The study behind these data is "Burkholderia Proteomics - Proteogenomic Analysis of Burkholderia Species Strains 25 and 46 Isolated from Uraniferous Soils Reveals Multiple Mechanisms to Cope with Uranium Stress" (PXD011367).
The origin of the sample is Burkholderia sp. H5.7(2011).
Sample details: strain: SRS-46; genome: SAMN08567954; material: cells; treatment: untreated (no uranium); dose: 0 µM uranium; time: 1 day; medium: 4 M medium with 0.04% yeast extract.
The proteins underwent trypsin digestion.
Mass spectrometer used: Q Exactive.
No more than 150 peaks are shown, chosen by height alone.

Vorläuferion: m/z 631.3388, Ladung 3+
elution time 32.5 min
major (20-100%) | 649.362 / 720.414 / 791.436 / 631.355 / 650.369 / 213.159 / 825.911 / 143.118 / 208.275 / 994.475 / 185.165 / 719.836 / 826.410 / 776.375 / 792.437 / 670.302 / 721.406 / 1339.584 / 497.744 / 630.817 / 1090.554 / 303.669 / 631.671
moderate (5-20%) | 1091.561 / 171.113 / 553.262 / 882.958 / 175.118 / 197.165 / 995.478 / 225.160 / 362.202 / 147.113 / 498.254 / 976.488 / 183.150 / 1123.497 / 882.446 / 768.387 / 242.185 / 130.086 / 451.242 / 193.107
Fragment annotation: 147.113 -> y1 | 362.202 -> y3 | 768.387 -> y6 | 994.475 -> y8 | 497.744 -> y8^2 | 1339.584 -> y11 | 670.302 -> y11^2 | 719.836 -> y12^2 | 776.375 -> y13^2 | 825.911 -> y14^2 | 882.446 -> y15^2 | 242.185 -> b2 | 130.086 -> y1-17 | 553.262 -> y9-18^2 | 225.160 -> b2-17 | 826.410 -> y14^2 13C | 995.478 -> y8 13C
Leading candidate: KIVIVTDEPEKYDSQK (secure, 99%)
PTMs: none; Molecular formula: C84H138N20O29; Bonds covered: 9 of 15; Order taken from the database: T6-E8, P9-E10, K11-D13, S14-Q15